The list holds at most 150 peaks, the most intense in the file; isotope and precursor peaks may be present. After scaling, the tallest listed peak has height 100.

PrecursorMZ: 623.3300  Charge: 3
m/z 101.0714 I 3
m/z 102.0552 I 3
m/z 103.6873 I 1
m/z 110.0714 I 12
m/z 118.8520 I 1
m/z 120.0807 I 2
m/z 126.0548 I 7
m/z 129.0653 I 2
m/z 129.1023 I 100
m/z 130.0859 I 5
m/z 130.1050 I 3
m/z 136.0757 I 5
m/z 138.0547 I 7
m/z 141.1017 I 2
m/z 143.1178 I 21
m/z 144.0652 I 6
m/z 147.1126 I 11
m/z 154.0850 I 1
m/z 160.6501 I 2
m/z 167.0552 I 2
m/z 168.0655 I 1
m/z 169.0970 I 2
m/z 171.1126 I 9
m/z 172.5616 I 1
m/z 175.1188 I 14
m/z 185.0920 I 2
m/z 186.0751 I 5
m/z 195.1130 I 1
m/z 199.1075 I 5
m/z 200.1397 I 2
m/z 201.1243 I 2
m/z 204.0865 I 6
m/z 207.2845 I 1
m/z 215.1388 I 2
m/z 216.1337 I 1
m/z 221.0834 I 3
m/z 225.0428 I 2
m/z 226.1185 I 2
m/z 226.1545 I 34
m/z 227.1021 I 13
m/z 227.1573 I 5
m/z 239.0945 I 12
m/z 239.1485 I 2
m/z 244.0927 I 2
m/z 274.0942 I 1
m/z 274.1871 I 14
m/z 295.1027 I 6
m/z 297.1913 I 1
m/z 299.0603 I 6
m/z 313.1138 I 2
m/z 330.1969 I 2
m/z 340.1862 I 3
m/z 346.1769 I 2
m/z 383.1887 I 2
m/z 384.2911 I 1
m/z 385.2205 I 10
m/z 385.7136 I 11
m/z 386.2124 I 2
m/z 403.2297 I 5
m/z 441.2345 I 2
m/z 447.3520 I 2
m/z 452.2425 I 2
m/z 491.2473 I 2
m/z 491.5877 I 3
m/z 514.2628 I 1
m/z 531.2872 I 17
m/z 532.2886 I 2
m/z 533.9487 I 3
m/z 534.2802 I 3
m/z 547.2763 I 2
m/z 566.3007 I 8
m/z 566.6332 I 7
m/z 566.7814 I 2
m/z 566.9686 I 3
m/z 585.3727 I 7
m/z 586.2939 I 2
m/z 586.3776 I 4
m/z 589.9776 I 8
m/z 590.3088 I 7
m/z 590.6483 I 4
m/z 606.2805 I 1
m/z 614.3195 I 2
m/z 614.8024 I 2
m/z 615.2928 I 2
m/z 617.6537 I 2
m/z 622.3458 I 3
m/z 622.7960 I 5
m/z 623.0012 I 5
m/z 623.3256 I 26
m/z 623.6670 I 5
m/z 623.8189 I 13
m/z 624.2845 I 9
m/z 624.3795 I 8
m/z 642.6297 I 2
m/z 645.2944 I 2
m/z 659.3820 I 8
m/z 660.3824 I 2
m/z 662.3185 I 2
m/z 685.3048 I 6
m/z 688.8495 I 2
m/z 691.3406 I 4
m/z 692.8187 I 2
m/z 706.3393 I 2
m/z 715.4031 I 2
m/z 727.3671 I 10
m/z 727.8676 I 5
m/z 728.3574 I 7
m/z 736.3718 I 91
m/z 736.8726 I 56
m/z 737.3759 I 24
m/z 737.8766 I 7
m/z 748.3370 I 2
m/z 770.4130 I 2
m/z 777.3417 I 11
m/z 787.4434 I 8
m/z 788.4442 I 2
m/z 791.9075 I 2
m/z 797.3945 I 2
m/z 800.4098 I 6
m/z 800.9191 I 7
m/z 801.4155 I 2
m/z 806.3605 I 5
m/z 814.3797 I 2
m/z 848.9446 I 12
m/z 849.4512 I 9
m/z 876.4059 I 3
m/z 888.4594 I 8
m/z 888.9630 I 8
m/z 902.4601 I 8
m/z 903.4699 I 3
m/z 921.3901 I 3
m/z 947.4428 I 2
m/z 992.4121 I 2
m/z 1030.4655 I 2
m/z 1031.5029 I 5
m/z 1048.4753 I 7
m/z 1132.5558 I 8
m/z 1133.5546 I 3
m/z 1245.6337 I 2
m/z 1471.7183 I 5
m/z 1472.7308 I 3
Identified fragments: 175.1188 = y1, 274.1871 = y2, 403.2297 = y3, 531.2872 = y4, 659.3820 = y5, 330.1969 = y5²⁺, 787.4434 = y6, 902.4601 = y7, 1031.5029 = y8, 1132.5558 = y9, 566.7814 = y9²⁺, 1245.6337 = y10, 1471.7183 = y12, 736.3718 = y12²⁺, 800.4098 = y13²⁺, 533.9487 = y13³⁺, 848.9446 = y14²⁺, 566.3007 = y14³⁺, 589.9776 = y15³⁺, 171.1126 = b2, 385.2205 = y3-H2O, 514.2628 = y4-NH3, 770.4130 = y6-NH3, 385.7136 = y6-NH3²⁺, 614.3195 = y10-H2O²⁺, 614.8024 = y10-NH3²⁺, 727.3671 = y12-H2O²⁺, 791.9075 = y13-NH3²⁺, 143.1178 = a2, 623.0012 = precursor³⁺, 297.1913 = APK internal, 340.1862 = PEL internal, 441.2345 = PELT internal, 685.3048 = PELTED internal, 101.0714 = Q immonium, 102.0552 = E immonium, 386.2124 = y6-NH3²⁺ isotope, 532.2886 = y4 isotope, 534.2802 = y13³⁺ isotope, 566.6332 = y14³⁺ isotope, 566.9686 = y14³⁺ 2nd isotope, 590.3088 = y15³⁺ isotope, 590.6483 = y15³⁺ 2nd isotope, 660.3824 = y5 isotope, 727.8676 = y12-H2O²⁺ isotope, 736.8726 = y12²⁺ isotope, 737.3759 = y12²⁺ 2nd isotope, 737.8766 = y12²⁺ 3rd isotope, 788.4442 = y6 isotope, 849.4512 = y14²⁺ isotope, 903.4699 = y7 isotope, 1133.5546 = y9 isotope, 1472.7308 = y12 isotope
Candidate peptides:
* VAPKPELTEDQKQEVR selected as M+1 - 0.90
Modifications: none
Calculated mass: 1865.9847 Da
Matched intensity: 49%
Cleavages seen: 14 of 15
Protein: Centrin-1 (CETN1, Q12798)
Species: Homo sapiens
Measured neutral mass: 1866.968 Da (M+1 peak)
Order not fixed by the main ion series: P5-E6

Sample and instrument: Origin (species): Homo sapiens. Conditions of this sample: material: ejaculated spermatozoa. Protease for the digest: trypsin. MS2 fragmentation method: HCD.